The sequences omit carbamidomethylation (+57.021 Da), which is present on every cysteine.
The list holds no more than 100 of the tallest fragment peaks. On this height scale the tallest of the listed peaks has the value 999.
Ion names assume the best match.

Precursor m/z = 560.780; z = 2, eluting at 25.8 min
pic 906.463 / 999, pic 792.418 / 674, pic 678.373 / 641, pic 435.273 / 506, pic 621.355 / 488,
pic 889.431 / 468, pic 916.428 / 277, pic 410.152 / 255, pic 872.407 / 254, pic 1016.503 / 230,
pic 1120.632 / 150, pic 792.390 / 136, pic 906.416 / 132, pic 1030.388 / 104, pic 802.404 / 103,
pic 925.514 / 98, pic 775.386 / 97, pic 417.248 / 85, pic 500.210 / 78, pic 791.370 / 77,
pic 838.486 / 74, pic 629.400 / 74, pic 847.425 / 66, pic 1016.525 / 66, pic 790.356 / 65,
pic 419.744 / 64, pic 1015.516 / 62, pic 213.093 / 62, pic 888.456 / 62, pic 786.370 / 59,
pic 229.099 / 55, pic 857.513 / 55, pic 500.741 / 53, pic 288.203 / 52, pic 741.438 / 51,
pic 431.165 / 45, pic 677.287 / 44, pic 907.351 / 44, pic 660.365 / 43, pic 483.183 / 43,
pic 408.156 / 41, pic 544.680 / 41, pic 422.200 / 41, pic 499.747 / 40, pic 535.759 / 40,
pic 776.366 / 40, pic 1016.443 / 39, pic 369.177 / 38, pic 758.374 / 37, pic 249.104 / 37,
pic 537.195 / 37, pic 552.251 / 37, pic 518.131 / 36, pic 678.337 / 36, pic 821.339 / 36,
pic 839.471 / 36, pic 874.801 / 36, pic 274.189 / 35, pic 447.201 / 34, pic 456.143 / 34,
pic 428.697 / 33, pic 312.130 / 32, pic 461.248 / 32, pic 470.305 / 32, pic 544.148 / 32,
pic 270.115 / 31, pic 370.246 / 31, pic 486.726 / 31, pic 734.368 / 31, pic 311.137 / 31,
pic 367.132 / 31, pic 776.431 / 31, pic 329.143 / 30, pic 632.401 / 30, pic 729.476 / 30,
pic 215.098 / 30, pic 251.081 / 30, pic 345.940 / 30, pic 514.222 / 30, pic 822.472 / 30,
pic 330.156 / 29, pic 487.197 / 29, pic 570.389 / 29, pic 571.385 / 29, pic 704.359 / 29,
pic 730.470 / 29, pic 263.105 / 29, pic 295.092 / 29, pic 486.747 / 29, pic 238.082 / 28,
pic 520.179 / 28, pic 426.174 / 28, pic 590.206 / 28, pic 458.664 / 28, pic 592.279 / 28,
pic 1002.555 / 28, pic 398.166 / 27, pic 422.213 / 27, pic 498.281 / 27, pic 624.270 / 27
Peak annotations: 906.46 -> y7; 792.42 -> y6; 678.37 -> y5; 435.27 -> y3; 621.36 -> y4; 889.43 -> y7-NH3; 775.39 -> y6-NH3; 500.21 -> b5; 288.20 -> y2; 483.18 -> b5-NH3; 311.14 -> b3-H2O; 329.14 -> b3
Proposed sequence: DVNNGWFLR, confident, 99%
PTMs: none | Calculated monoisotopic mass: 1119.5461 Da | Matched intensity: 46% | Cleavages seen: 6 of 8 | Neutral mass: 1119.545 Da | Residues whose order the peaks leave open: D1-V2, L8-R9

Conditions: Peptides were produced with trypsin as the protease. Instrument | timsTOF Pro.